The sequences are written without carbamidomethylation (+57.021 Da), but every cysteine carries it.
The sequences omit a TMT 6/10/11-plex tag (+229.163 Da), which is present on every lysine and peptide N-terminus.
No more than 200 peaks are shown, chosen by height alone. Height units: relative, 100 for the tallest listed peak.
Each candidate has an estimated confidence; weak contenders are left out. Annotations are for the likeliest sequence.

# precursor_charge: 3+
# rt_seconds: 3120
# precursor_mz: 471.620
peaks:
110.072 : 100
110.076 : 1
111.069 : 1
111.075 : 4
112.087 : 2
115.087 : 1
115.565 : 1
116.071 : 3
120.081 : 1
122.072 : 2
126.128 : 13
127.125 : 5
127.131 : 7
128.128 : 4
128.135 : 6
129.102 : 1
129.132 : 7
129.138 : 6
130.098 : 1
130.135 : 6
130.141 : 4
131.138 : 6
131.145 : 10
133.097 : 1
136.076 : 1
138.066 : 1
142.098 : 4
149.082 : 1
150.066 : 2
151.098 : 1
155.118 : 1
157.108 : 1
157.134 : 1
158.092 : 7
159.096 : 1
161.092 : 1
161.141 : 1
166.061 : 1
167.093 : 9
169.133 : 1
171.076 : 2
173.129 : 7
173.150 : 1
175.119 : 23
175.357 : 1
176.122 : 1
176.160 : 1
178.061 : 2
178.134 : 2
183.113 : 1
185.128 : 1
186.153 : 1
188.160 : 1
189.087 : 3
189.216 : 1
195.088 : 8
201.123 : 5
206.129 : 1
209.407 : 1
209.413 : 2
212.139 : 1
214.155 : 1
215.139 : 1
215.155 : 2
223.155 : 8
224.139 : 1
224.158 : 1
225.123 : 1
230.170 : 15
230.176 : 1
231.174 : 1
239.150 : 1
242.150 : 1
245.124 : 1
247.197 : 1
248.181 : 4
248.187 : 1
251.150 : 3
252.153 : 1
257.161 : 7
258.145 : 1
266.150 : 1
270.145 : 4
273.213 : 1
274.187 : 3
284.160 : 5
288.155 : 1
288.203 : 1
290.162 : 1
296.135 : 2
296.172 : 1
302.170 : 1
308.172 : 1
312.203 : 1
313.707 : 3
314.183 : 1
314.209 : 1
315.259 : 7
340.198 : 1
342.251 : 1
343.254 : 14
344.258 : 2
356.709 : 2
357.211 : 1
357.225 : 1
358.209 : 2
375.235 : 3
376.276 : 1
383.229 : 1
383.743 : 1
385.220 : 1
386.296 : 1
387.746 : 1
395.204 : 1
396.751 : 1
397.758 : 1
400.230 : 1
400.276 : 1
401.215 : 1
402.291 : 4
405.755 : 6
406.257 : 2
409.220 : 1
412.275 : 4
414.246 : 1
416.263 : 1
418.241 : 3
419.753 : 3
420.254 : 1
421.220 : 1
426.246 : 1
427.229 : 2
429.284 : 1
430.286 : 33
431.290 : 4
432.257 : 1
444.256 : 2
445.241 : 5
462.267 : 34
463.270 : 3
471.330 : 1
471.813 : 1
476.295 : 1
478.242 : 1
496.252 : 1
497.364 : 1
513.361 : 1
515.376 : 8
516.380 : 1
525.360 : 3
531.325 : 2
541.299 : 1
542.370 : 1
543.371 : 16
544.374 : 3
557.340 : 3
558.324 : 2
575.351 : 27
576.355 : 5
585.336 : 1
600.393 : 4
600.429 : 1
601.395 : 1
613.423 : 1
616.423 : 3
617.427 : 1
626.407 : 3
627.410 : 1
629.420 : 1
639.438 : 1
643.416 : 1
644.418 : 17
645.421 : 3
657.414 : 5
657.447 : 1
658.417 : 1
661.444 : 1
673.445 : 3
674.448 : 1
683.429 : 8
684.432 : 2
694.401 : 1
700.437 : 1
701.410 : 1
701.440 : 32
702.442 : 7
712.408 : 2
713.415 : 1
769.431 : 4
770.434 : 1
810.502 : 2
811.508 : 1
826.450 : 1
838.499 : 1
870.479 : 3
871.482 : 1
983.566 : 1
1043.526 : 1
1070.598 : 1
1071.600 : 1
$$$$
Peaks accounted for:
175.12,y1
274.19,y2
375.24,y3
462.27,y4
575.35,y5
712.41,y6
356.71,y6^2
769.43,y7
385.22,y7^2
870.48,y8
983.57,y9
1070.60,y10
343.25,b1
430.29,b2
543.37,b3
644.42,b4
701.44,b5
838.50,b6
419.75,b6^2
476.30,b7^2
157.11,y1-18
158.09,y1-17
257.16,y2-17
357.23,y3-18
358.21,y3-17
444.26,y4-18
445.24,y4-17
557.34,y5-18
558.32,y5-17
694.40,y6-18
427.23,y8-17^2
412.28,b2-18
525.36,b3-18
626.41,b4-18
683.43,b5-18
315.26,a1
402.29,a2
515.38,a3
616.42,a4
673.45,a5
810.50,a6
161.09,internal ST-28
167.09,internal GH-28
171.08,internal ST-18
173.13,internal SL-28
183.11,internal SL-18
189.09,internal ST
195.09,internal GH
201.12,internal SL
215.14,internal LT
223.16,internal HI-28
251.15,internal HI
270.15,internal STV-18
284.16,internal SLT-18
288.16,internal STV
296.14,internal TGH
302.17,internal SLT
308.17,internal GHI
395.20,internal GHIS
409.22,internal LTGH
110.07,immonium H
112.09,immonium R-17
230.17,intact tag
126.13,reporter ion
127.13,reporter ion
127.13,reporter ion
128.13,reporter ion
128.14,reporter ion
129.13,reporter ion
129.14,reporter ion
130.14,reporter ion
130.14,reporter ion
131.14,reporter ion
131.15,reporter ion
111.08,immonium H iso1
159.10,y1-17 iso1
176.12,y1 iso1
224.16,internal HI-28 iso1
231.17,intact tag iso1
252.15,internal HI iso1
344.26,b1 iso1
357.21,y6^2 iso1
420.25,b6^2 iso1
431.29,b2 iso1
463.27,y4 iso1
516.38,a3 iso1
544.37,b3 iso1
576.36,y5 iso1
617.43,a4 iso1
627.41,b4-18 iso1
645.42,b4 iso1
674.45,a5 iso1
684.43,b5-18 iso1
702.44,b5 iso1
713.42,y6 iso1
770.43,y7 iso1
811.51,a6 iso1
871.48,y8 iso1
1071.60,y10 iso1
Proposed sequence: LSLTGHISTVR 0.99
PTMs: only the fixed ones | Elemental formula: C59[13C]4H110N17[15N]O18 | Share of listed intensity explained: 85% | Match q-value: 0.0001 | Protein: Pleiotropic regulator 1 (PLRG1, O43660) | Taxon: Homo sapiens | Measured neutral mass: 1411.838 Da | Order taken from the database: none

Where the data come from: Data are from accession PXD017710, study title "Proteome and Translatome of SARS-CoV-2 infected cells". Source species: Homo sapiens. Recorded for this sample: run type: fraction series; material: cells; fraction: 8. Protein cleavage by trypsin. Run on Q Exactive HF, fragmented with HCD.